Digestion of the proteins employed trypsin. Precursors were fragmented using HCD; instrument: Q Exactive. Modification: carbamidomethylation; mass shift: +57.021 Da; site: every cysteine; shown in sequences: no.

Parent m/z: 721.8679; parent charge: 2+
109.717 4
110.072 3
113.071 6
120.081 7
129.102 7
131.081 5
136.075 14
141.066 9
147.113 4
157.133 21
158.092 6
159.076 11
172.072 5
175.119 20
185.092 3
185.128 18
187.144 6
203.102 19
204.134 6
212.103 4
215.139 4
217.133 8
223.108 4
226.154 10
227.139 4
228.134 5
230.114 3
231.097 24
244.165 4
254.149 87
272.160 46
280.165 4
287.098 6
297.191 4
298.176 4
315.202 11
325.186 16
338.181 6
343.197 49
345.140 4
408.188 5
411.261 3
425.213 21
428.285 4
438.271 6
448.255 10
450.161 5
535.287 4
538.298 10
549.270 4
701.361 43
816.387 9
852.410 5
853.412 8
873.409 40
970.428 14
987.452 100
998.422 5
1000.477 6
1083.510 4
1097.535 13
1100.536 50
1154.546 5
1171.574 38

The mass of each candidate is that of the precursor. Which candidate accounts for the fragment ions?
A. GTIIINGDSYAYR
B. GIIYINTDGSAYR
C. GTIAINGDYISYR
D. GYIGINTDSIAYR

Choice C (GTIAINGDYISYR).

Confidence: 99%
Fragment annotation:
mz,ion
131.081,a2
136.075,Y immonium
141.066,b2-H2O
157.133,IA-CO internal
158.092,y1-NH3
159.076,b2
172.072,NG internal
175.119,y1
185.128,IA internal
187.144,TI-CO internal
215.139,TI internal
228.134,IN internal
244.165,a3
254.149,b3-H2O
272.160,b3
287.098,NGD internal
315.202,a4
325.186,b4-H2O
338.181,y2
343.197,b4
408.188,y3-NH3
425.213,y3
438.271,b5-H2O
450.161,NGDY internal
538.298,y4
701.361,y5
816.387,y6
873.409,y7
970.428,y8-NH3
987.452,y8
1083.510,y9-NH3
1100.536,y9
1154.546,y10-NH3
1171.574,y10